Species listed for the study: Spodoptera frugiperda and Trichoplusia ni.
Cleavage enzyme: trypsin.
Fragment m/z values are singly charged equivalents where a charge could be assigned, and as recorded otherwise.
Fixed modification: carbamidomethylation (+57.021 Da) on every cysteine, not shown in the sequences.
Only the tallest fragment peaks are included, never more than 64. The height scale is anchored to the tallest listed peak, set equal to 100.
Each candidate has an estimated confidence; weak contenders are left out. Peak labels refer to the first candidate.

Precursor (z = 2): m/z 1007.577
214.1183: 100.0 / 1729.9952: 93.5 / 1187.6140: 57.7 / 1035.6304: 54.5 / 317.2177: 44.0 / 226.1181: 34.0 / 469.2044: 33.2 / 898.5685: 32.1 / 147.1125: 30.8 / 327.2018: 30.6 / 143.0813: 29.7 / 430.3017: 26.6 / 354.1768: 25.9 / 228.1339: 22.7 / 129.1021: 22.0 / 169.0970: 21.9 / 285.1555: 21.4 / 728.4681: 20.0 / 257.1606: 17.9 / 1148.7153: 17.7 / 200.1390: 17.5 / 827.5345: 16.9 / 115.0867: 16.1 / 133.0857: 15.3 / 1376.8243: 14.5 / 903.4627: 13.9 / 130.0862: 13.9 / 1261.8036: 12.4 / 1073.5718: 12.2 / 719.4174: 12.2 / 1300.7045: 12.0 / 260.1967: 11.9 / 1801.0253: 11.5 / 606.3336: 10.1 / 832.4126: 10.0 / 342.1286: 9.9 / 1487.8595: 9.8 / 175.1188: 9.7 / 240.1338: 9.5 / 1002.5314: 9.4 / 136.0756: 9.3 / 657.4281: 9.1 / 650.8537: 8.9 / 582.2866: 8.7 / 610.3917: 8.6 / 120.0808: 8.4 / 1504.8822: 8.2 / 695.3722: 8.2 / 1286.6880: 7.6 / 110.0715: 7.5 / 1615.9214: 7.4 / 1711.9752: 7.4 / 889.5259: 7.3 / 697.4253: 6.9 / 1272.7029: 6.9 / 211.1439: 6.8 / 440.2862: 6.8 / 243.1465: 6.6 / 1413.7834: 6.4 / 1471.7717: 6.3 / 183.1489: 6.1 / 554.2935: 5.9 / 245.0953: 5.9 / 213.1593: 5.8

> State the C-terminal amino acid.
Lysine (K)

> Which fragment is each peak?
y1 at 147.1125; y2 at 260.1967; y3 at 317.2177; y4 at 430.3017; y6 at 657.4281; y7 at 728.4681; y8 at 827.5345; y9 at 898.5685; y10 at 1035.6304; y11 at 1148.7153; y12 at 1261.8036; y13 at 1376.8243; y14 at 1504.8822; y16 at 1729.9952; y17 at 1801.0253; b2 at 143.0813; b3 at 214.1183; b4 at 285.1555; b12 at 1187.6140; b13 at 1286.6880; b15 at 1471.7717; y1-H2O at 129.1021; y1-NH3 at 130.0862; y14-NH3 at 1487.8595; y15-NH3 at 1615.9214; y16-H2O at 1711.9752; a2 at 115.0867; a4 at 257.1606; int. AP at 169.0970; int. NI-CO at 200.1390; int. PQ at 226.1181; int. NI at 228.1339; int. AAP at 240.1338; int. PQQ at 354.1768; int. PQQD at 469.2044; int. PQQDL at 582.2866; int. PQQDLL at 695.3722; imm H at 110.0715

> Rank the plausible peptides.
AAAAPQQDLLHAVANILGIK, high, 99%

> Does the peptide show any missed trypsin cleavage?
None.

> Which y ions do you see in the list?
y1, y2, y3, y4, y6, y7, y8, y9, y10, y11, y12, y13, y14, y16 and y17.

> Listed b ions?
b2, b3, b4, b12, b13 and b15.

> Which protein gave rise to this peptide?
Fatty acid synthase (SFRICE_016610, A0A2H1WN88, Spodoptera frugiperda), residues 2075 to 2094 (not unique: other genes encoding it, 1).